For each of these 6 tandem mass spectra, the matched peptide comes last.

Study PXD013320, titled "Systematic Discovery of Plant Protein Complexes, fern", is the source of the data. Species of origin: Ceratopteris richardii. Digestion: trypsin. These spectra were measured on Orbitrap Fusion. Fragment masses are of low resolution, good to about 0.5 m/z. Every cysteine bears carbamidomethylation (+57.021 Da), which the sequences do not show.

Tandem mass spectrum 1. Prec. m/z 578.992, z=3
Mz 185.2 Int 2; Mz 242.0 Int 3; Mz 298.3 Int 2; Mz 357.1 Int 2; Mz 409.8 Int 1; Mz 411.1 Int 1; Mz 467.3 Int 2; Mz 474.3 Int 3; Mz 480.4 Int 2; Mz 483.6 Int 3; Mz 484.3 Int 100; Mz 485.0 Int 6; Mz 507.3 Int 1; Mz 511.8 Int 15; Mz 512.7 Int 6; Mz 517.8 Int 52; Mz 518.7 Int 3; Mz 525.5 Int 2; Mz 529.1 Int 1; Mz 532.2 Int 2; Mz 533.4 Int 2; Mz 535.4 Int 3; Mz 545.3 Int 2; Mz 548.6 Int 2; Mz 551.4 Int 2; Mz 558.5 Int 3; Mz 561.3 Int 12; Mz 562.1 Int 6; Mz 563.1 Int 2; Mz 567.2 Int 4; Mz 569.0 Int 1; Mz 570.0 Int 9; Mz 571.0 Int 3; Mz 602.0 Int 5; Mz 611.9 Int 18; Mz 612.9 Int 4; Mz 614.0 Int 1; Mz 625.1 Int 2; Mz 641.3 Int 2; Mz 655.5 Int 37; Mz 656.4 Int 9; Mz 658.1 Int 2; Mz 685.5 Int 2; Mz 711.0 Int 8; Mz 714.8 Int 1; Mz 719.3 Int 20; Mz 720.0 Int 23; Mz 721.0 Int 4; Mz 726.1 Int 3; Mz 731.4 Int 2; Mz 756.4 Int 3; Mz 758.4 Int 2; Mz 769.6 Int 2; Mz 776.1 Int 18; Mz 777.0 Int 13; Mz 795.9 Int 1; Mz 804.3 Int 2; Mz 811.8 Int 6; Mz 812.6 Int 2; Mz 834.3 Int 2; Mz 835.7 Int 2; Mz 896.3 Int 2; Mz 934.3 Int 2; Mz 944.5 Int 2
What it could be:
1. LAIQSGAAGIIVSNHGAR | high, 99%
Mods: none
Explained intensity: 37%
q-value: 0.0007
From protein: (S)-2-hydroxy-acid oxidase (KP509_03G078000, A0A8T2V498)
Taxon: Ceratopteris richardii
Measured neutral mass: 1733.954 Da
Explained peaks:
Mz 185.2 Int 2 = ?; Mz 242.0 Int 3 = ?; Mz 298.3 Int 2 = ?; Mz 357.1 Int 2 = ?; Mz 409.8 Int 1 = ?; Mz 411.1 Int 1 = ?; Mz 467.3 Int 2 = ?; Mz 474.3 Int 3 = ?; Mz 480.4 Int 2 = ?; Mz 483.6 Int 3 = ?; Mz 484.3 Int 100 = ?; Mz 485.0 Int 6 = ?; Mz 507.3 Int 1 = ?; Mz 511.8 Int 15 = y16-H2O+++ or y10++; Mz 512.7 Int 6 = ?; Mz 517.8 Int 52 = y16+++; Mz 518.7 Int 3 = ?; Mz 525.5 Int 2 = ?; Mz 529.1 Int 1 = ?; Mz 532.2 Int 2 = ?; Mz 533.4 Int 2 = ?; Mz 535.4 Int 3 = ?; Mz 545.3 Int 2 = ?; Mz 548.6 Int 2 = ?; Mz 551.4 Int 2 = ?; Mz 558.5 Int 3 = ?; Mz 561.3 Int 12 = ?; Mz 562.1 Int 6 = ?; Mz 563.1 Int 2 = ?; Mz 567.2 Int 4 = ?; Mz 569.0 Int 1 = ?; Mz 570.0 Int 9 = b6; Mz 571.0 Int 3 = b6 isotope; Mz 602.0 Int 5 = ?; Mz 611.9 Int 18 = y13++; Mz 612.9 Int 4 = ?; Mz 614.0 Int 1 = ?; Mz 625.1 Int 2 = ?; Mz 641.3 Int 2 = ?; Mz 655.5 Int 37 = y14++; Mz 656.4 Int 9 = ?; Mz 658.1 Int 2 = ?; Mz 685.5 Int 2 = ?; Mz 711.0 Int 8 = ?; Mz 714.8 Int 1 = ?; Mz 719.3 Int 20 = y15++; Mz 720.0 Int 23 = ?; Mz 721.0 Int 4 = ?; Mz 726.1 Int 3 = ?; Mz 731.4 Int 2 = ?; Mz 756.4 Int 3 = ?; Mz 758.4 Int 2 = ?; Mz 769.6 Int 2 = ?; Mz 776.1 Int 18 = y16++; Mz 777.0 Int 13 = ?; Mz 795.9 Int 1 = ?; Mz 804.3 Int 2 = ?; Mz 811.8 Int 6 = ?; Mz 812.6 Int 2 = ?; Mz 834.3 Int 2 = ?; Mz 835.7 Int 2 = ?; Mz 896.3 Int 2 = ?; Mz 934.3 Int 2 = ?; Mz 944.5 Int 2 = ?

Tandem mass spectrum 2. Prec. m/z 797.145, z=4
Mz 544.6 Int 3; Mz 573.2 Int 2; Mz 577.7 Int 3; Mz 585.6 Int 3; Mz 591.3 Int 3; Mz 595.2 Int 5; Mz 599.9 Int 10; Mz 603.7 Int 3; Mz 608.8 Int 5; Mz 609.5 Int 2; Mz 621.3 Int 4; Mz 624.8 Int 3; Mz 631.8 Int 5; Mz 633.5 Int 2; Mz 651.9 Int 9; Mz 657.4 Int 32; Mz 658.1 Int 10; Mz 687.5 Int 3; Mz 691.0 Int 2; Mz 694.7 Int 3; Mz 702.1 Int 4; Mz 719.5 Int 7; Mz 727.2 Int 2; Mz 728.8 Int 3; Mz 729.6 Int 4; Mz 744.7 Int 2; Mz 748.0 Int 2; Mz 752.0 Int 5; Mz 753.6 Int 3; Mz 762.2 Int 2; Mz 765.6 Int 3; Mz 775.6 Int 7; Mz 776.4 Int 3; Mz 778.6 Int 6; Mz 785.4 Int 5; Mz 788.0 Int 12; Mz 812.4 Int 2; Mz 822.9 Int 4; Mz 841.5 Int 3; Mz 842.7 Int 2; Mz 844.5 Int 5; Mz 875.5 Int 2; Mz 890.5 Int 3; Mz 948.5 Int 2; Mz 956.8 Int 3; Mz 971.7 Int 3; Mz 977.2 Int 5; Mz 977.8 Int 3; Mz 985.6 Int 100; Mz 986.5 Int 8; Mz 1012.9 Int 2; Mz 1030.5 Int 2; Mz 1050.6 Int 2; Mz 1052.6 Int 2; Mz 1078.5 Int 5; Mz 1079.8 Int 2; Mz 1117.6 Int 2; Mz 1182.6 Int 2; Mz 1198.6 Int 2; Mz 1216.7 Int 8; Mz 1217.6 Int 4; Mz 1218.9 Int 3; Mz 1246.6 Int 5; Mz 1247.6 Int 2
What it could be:
1. KALDIGEDTSSVPGQGQTADVNPNDSTVNKK | fairly high, 90%
Mods: none
Explained intensity: 40%
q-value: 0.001
From protein: Uncharacterized protein (KP509_34G030300, A0A8T2QK03)
Taxon: Ceratopteris richardii
Measured neutral mass: 3184.551 Da
Explained peaks:
Mz 544.6 Int 3 = ?; Mz 573.2 Int 2 = ?; Mz 577.7 Int 3 = ?; Mz 585.6 Int 3 = ?; Mz 591.3 Int 3 = ?; Mz 595.2 Int 5 = ?; Mz 599.9 Int 10 = ?; Mz 603.7 Int 3 = ?; Mz 608.8 Int 5 = ?; Mz 609.5 Int 2 = ?; Mz 621.3 Int 4 = ?; Mz 624.8 Int 3 = ?; Mz 631.8 Int 5 = ?; Mz 633.5 Int 2 = ?; Mz 651.9 Int 9 = ?; Mz 657.4 Int 32 = b13++ or y19+++; Mz 658.1 Int 10 = ?; Mz 687.5 Int 3 = ?; Mz 691.0 Int 2 = ?; Mz 694.7 Int 3 = ?; Mz 702.1 Int 4 = ?; Mz 719.5 Int 7 = ?; Mz 727.2 Int 2 = ?; Mz 728.8 Int 3 = ?; Mz 729.6 Int 4 = ?; Mz 744.7 Int 2 = ?; Mz 748.0 Int 2 = ?; Mz 752.0 Int 5 = ?; Mz 753.6 Int 3 = ?; Mz 762.2 Int 2 = ?; Mz 765.6 Int 3 = ?; Mz 775.6 Int 7 = ?; Mz 776.4 Int 3 = ?; Mz 778.6 Int 6 = ?; Mz 785.4 Int 5 = ?; Mz 788.0 Int 12 = ?; Mz 812.4 Int 2 = ?; Mz 822.9 Int 4 = ?; Mz 841.5 Int 3 = ?; Mz 842.7 Int 2 = ?; Mz 844.5 Int 5 = ?; Mz 875.5 Int 2 = ?; Mz 890.5 Int 3 = ?; Mz 948.5 Int 2 = ?; Mz 956.8 Int 3 = ?; Mz 971.7 Int 3 = ?; Mz 977.2 Int 5 = ?; Mz 977.8 Int 3 = ?; Mz 985.6 Int 100 = y19++; Mz 986.5 Int 8 = ?; Mz 1012.9 Int 2 = ?; Mz 1030.5 Int 2 = b10; Mz 1050.6 Int 2 = ?; Mz 1052.6 Int 2 = ?; Mz 1078.5 Int 5 = ?; Mz 1079.8 Int 2 = ?; Mz 1117.6 Int 2 = b11; Mz 1182.6 Int 2 = ?; Mz 1198.6 Int 2 = ?; Mz 1216.7 Int 8 = b12; Mz 1217.6 Int 4 = b12 isotope; Mz 1218.9 Int 3 = ?; Mz 1246.6 Int 5 = ?; Mz 1247.6 Int 2 = ?

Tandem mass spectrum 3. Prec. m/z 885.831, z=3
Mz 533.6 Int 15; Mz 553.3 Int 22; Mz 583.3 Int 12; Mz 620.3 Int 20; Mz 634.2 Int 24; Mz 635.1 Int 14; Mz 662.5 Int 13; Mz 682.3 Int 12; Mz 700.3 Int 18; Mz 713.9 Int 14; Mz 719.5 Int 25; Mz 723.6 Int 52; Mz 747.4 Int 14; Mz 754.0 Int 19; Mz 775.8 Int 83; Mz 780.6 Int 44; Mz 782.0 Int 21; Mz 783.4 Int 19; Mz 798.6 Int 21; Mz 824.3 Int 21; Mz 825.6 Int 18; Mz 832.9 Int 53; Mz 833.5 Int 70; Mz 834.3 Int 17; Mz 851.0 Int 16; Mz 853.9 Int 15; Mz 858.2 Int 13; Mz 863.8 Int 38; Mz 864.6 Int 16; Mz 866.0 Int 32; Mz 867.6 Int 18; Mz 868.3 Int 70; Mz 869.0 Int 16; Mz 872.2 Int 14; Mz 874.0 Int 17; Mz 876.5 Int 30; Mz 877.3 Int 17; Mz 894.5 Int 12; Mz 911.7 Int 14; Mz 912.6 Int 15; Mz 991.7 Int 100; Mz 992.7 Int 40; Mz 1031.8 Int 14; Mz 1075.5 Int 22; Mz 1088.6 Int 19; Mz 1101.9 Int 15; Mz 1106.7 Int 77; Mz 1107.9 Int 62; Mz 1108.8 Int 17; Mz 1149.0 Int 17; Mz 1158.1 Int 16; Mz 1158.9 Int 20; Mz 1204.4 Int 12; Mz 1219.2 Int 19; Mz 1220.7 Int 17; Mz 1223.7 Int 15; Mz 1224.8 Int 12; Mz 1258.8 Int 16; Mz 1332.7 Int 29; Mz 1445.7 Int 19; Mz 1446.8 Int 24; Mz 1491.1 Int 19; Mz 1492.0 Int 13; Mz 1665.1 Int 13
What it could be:
1. AIEKPIYNHVTGLLDPPETILPPK | high, 99%
Mods: none
Explained intensity: 32%
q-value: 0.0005
From protein: Phosphoribulokinase (KP509_27G016700, A0A8T2RE54)
Taxon: Ceratopteris richardii
Measured neutral mass: 2654.471 Da
Explained peaks:
Mz 533.6 Int 15 = ?; Mz 553.3 Int 22 = ?; Mz 583.3 Int 12 = b10++; Mz 620.3 Int 20 = ?; Mz 634.2 Int 24 = ?; Mz 635.1 Int 14 = ?; Mz 662.5 Int 13 = b12++; Mz 682.3 Int 12 = ?; Mz 700.3 Int 18 = ?; Mz 713.9 Int 14 = ?; Mz 719.5 Int 25 = ?; Mz 723.6 Int 52 = ?; Mz 747.4 Int 14 = ?; Mz 754.0 Int 19 = ?; Mz 775.8 Int 83 = b14++; Mz 780.6 Int 44 = ?; Mz 782.0 Int 21 = ?; Mz 783.4 Int 19 = ?; Mz 798.6 Int 21 = ?; Mz 824.3 Int 21 = ?; Mz 825.6 Int 18 = ?; Mz 832.9 Int 53 = b15++; Mz 833.5 Int 70 = ?; Mz 834.3 Int 17 = ?; Mz 851.0 Int 16 = ?; Mz 853.9 Int 15 = ?; Mz 858.2 Int 13 = ?; Mz 863.8 Int 38 = y16++; Mz 864.6 Int 16 = ?; Mz 866.0 Int 32 = ?; Mz 867.6 Int 18 = ?; Mz 868.3 Int 70 = ?; Mz 869.0 Int 16 = ?; Mz 872.2 Int 14 = ?; Mz 874.0 Int 17 = ?; Mz 876.5 Int 30 = ?; Mz 877.3 Int 17 = ?; Mz 894.5 Int 12 = y8; Mz 911.7 Int 14 = ?; Mz 912.6 Int 15 = ?; Mz 991.7 Int 100 = y9; Mz 992.7 Int 40 = y9 isotope; Mz 1031.8 Int 14 = ?; Mz 1075.5 Int 22 = ?; Mz 1088.6 Int 19 = y10-H2O; Mz 1101.9 Int 15 = b20++; Mz 1106.7 Int 77 = y10; Mz 1107.9 Int 62 = ?; Mz 1108.8 Int 17 = ?; Mz 1149.0 Int 17 = ?; Mz 1158.1 Int 16 = b21++; Mz 1158.9 Int 20 = ?; Mz 1204.4 Int 12 = ?; Mz 1219.2 Int 19 = ?; Mz 1220.7 Int 17 = ?; Mz 1223.7 Int 15 = ?; Mz 1224.8 Int 12 = ?; Mz 1258.8 Int 16 = ?; Mz 1332.7 Int 29 = y12; Mz 1445.7 Int 19 = ?; Mz 1446.8 Int 24 = ?; Mz 1491.1 Int 19 = ?; Mz 1492.0 Int 13 = ?; Mz 1665.1 Int 13 = b15

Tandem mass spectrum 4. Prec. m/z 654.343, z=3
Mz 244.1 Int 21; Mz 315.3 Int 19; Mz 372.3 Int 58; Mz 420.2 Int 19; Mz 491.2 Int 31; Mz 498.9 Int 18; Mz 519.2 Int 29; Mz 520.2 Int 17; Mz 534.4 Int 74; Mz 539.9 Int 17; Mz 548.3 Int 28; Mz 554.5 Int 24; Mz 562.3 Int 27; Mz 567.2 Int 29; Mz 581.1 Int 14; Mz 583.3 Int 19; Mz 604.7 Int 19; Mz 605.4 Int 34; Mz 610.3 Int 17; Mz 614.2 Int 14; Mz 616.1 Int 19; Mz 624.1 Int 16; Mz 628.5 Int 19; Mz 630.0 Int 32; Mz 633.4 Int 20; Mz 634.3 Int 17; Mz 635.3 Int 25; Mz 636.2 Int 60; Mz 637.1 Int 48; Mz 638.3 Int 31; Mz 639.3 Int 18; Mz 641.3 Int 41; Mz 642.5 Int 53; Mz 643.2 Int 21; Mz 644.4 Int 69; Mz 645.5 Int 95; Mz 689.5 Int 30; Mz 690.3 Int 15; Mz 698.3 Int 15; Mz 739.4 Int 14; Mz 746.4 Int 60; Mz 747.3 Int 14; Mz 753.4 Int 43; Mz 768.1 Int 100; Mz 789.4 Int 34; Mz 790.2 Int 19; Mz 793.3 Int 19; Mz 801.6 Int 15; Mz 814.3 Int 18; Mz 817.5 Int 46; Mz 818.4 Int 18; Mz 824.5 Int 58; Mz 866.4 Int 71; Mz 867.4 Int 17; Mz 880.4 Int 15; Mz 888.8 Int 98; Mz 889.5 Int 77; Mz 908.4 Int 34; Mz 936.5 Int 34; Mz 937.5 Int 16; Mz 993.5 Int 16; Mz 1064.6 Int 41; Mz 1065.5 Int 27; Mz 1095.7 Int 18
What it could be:
1. LAELGVLHYVLDADNYR | high, 99%
Mods: none
Explained intensity: 27%
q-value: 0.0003
From protein: Acireductone dioxygenase (KP509_20G035400, A0A8T2SEE5)
Taxon: Ceratopteris richardii
Measured neutral mass: 1960.007 Da
Explained peaks:
Mz 244.1 Int 21 = ?; Mz 315.3 Int 19 = ?; Mz 372.3 Int 58 = ?; Mz 420.2 Int 19 = ?; Mz 491.2 Int 31 = ?; Mz 498.9 Int 18 = b9++; Mz 519.2 Int 29 = ?; Mz 520.2 Int 17 = ?; Mz 534.4 Int 74 = ?; Mz 539.9 Int 17 = ?; Mz 548.3 Int 28 = b10++; Mz 554.5 Int 24 = ?; Mz 562.3 Int 27 = ?; Mz 567.2 Int 29 = y4; Mz 581.1 Int 14 = ?; Mz 583.3 Int 19 = b6; Mz 604.7 Int 19 = b11++; Mz 605.4 Int 34 = ?; Mz 610.3 Int 17 = ?; Mz 614.2 Int 14 = ?; Mz 616.1 Int 19 = ?; Mz 624.1 Int 16 = ?; Mz 628.5 Int 19 = ?; Mz 630.0 Int 32 = ?; Mz 633.4 Int 20 = y10++; Mz 634.3 Int 17 = ?; Mz 635.3 Int 25 = ?; Mz 636.2 Int 60 = ?; Mz 637.1 Int 48 = ?; Mz 638.3 Int 31 = ?; Mz 639.3 Int 18 = ?; Mz 641.3 Int 41 = ?; Mz 642.5 Int 53 = ?; Mz 643.2 Int 21 = ?; Mz 644.4 Int 69 = ?; Mz 645.5 Int 95 = ?; Mz 689.5 Int 30 = ?; Mz 690.3 Int 15 = ?; Mz 698.3 Int 15 = b13++; Mz 739.4 Int 14 = y12++; Mz 746.4 Int 60 = ?; Mz 747.3 Int 14 = ?; Mz 753.4 Int 43 = y6; Mz 768.1 Int 100 = y13++; Mz 789.4 Int 34 = ?; Mz 790.2 Int 19 = ?; Mz 793.3 Int 19 = ?; Mz 801.6 Int 15 = ?; Mz 814.3 Int 18 = ?; Mz 817.5 Int 46 = ?; Mz 818.4 Int 18 = ?; Mz 824.5 Int 58 = y14++; Mz 866.4 Int 71 = y7; Mz 867.4 Int 17 = y7 isotope; Mz 880.4 Int 15 = ?; Mz 888.8 Int 98 = y15++; Mz 889.5 Int 77 = ?; Mz 908.4 Int 34 = ?; Mz 936.5 Int 34 = ?; Mz 937.5 Int 16 = ?; Mz 993.5 Int 16 = ?; Mz 1064.6 Int 41 = ?; Mz 1065.5 Int 27 = ?; Mz 1095.7 Int 18 = b10

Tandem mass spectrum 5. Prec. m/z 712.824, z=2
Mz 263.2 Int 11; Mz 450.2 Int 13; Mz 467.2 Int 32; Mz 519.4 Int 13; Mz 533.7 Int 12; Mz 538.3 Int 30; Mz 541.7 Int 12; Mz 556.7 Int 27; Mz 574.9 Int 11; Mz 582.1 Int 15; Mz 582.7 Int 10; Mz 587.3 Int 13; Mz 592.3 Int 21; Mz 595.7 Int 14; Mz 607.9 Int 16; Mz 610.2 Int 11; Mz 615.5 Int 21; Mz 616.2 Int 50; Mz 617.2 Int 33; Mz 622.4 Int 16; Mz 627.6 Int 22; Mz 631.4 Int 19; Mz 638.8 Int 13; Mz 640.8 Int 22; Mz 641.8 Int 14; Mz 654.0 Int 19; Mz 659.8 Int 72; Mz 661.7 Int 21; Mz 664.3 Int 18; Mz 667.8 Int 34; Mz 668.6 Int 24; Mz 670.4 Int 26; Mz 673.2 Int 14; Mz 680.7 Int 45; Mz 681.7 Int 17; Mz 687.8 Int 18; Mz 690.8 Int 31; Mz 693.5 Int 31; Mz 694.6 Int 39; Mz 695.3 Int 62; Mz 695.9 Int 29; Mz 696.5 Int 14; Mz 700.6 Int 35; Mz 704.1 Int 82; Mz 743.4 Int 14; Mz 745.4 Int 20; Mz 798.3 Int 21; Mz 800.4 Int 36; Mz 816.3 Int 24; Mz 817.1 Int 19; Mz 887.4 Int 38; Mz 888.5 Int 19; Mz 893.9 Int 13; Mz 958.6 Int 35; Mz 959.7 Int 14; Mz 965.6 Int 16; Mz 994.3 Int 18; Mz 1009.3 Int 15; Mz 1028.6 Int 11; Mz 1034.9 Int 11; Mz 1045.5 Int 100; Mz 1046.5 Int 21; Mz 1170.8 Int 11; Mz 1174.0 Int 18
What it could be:
1. [Acetyl]-AEHSAAAEETGGPR | fairly high, 90%
Mods: acetylation on the N-terminus
Explained intensity: 31%
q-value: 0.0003
From protein: UspA domain-containing protein (KP509_37G052900, A0A8T2Q912)
Taxon: Ceratopteris richardii
Measured neutral mass: 1423.633 Da
Explained peaks:
Mz 263.2 Int 11 = ?; Mz 450.2 Int 13 = ?; Mz 467.2 Int 32 = b4; Mz 519.4 Int 13 = ?; Mz 533.7 Int 12 = ?; Mz 538.3 Int 30 = b5; Mz 541.7 Int 12 = ?; Mz 556.7 Int 27 = ?; Mz 574.9 Int 11 = ?; Mz 582.1 Int 15 = ?; Mz 582.7 Int 10 = ?; Mz 587.3 Int 13 = ?; Mz 592.3 Int 21 = ?; Mz 595.7 Int 14 = ?; Mz 607.9 Int 16 = ?; Mz 610.2 Int 11 = ?; Mz 615.5 Int 21 = ?; Mz 616.2 Int 50 = y6; Mz 617.2 Int 33 = ?; Mz 622.4 Int 16 = ?; Mz 627.6 Int 22 = ?; Mz 631.4 Int 19 = ?; Mz 638.8 Int 13 = ?; Mz 640.8 Int 22 = ?; Mz 641.8 Int 14 = ?; Mz 654.0 Int 19 = ?; Mz 659.8 Int 72 = ?; Mz 661.7 Int 21 = ?; Mz 664.3 Int 18 = ?; Mz 667.8 Int 34 = ?; Mz 668.6 Int 24 = ?; Mz 670.4 Int 26 = ?; Mz 673.2 Int 14 = ?; Mz 680.7 Int 45 = ?; Mz 681.7 Int 17 = ?; Mz 687.8 Int 18 = ?; Mz 690.8 Int 31 = ?; Mz 693.5 Int 31 = ?; Mz 694.6 Int 39 = ?; Mz 695.3 Int 62 = ?; Mz 695.9 Int 29 = ?; Mz 696.5 Int 14 = ?; Mz 700.6 Int 35 = ?; Mz 704.1 Int 82 = precursor-H2O++; Mz 743.4 Int 14 = ?; Mz 745.4 Int 20 = y7; Mz 798.3 Int 21 = y8-H2O; Mz 800.4 Int 36 = ?; Mz 816.3 Int 24 = y8; Mz 817.1 Int 19 = ?; Mz 887.4 Int 38 = y9; Mz 888.5 Int 19 = y9 isotope; Mz 893.9 Int 13 = ?; Mz 958.6 Int 35 = y10; Mz 959.7 Int 14 = y10 isotope; Mz 965.6 Int 16 = ?; Mz 994.3 Int 18 = ?; Mz 1009.3 Int 15 = ?; Mz 1028.6 Int 11 = ?; Mz 1034.9 Int 11 = ?; Mz 1045.5 Int 100 = y11; Mz 1046.5 Int 21 = y11 isotope; Mz 1170.8 Int 11 = ?; Mz 1174.0 Int 18 = ?

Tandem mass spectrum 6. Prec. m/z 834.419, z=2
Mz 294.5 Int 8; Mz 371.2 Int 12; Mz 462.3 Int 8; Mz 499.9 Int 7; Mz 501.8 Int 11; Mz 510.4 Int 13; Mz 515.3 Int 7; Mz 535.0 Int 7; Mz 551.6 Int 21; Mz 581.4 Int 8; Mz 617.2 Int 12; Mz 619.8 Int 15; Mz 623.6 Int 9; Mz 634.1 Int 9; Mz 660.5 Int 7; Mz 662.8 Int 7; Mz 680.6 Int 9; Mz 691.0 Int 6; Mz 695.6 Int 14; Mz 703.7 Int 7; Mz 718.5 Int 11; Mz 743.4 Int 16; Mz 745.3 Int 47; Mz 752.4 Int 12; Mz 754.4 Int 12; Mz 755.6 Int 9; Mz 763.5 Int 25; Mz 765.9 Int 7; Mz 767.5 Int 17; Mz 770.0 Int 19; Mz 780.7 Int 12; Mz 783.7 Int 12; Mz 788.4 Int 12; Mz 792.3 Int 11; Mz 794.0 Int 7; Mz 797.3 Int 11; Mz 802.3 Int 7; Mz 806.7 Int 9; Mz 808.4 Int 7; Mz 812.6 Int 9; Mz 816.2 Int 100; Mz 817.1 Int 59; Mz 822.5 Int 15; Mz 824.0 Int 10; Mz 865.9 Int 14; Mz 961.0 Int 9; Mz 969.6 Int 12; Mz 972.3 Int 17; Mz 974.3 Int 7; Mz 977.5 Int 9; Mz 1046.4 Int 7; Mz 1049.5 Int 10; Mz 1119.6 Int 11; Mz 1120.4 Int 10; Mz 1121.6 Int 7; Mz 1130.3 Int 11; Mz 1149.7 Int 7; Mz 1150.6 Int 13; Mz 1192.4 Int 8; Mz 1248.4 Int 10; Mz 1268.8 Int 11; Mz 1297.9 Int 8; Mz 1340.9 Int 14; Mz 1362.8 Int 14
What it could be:
1. AGTVAM[Oxidation]DLAQAISEFK | fairly high, 90%
Mods: oxidation on M6
Explained intensity: 5%
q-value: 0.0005
From protein: Ribosomal protein (KP509_36G042400, A0A8T2QBD8)
Taxon: Ceratopteris richardii
Measured neutral mass: 1666.823 Da
Explained peaks:
Mz 294.5 Int 8 = ?; Mz 371.2 Int 12 = ?; Mz 462.3 Int 8 = ?; Mz 499.9 Int 7 = ?; Mz 501.8 Int 11 = ?; Mz 510.4 Int 13 = y4; Mz 515.3 Int 7 = ?; Mz 535.0 Int 7 = ?; Mz 551.6 Int 21 = ?; Mz 581.4 Int 8 = ?; Mz 617.2 Int 12 = ?; Mz 619.8 Int 15 = ?; Mz 623.6 Int 9 = ?; Mz 634.1 Int 9 = ?; Mz 660.5 Int 7 = ?; Mz 662.8 Int 7 = ?; Mz 680.6 Int 9 = ?; Mz 691.0 Int 6 = ?; Mz 695.6 Int 14 = ?; Mz 703.7 Int 7 = ?; Mz 718.5 Int 11 = ?; Mz 743.4 Int 16 = ?; Mz 745.3 Int 47 = ?; Mz 752.4 Int 12 = ?; Mz 754.4 Int 12 = ?; Mz 755.6 Int 9 = ?; Mz 763.5 Int 25 = ?; Mz 765.9 Int 7 = ?; Mz 767.5 Int 17 = ?; Mz 770.0 Int 19 = ?; Mz 780.7 Int 12 = ?; Mz 783.7 Int 12 = ?; Mz 788.4 Int 12 = ?; Mz 792.3 Int 11 = ?; Mz 794.0 Int 7 = ?; Mz 797.3 Int 11 = ?; Mz 802.3 Int 7 = ?; Mz 806.7 Int 9 = ?; Mz 808.4 Int 7 = ?; Mz 812.6 Int 9 = ?; Mz 816.2 Int 100 = ?; Mz 817.1 Int 59 = ?; Mz 822.5 Int 15 = y7; Mz 824.0 Int 10 = ?; Mz 865.9 Int 14 = ?; Mz 961.0 Int 9 = ?; Mz 969.6 Int 12 = ?; Mz 972.3 Int 17 = ?; Mz 974.3 Int 7 = b10; Mz 977.5 Int 9 = ?; Mz 1046.4 Int 7 = ?; Mz 1049.5 Int 10 = ?; Mz 1119.6 Int 11 = ?; Mz 1120.4 Int 10 = ?; Mz 1121.6 Int 7 = ?; Mz 1130.3 Int 11 = ?; Mz 1149.7 Int 7 = ?; Mz 1150.6 Int 13 = ?; Mz 1192.4 Int 8 = ?; Mz 1248.4 Int 10 = ?; Mz 1268.8 Int 11 = y11; Mz 1297.9 Int 8 = ?; Mz 1340.9 Int 14 = ?; Mz 1362.8 Int 14 = ?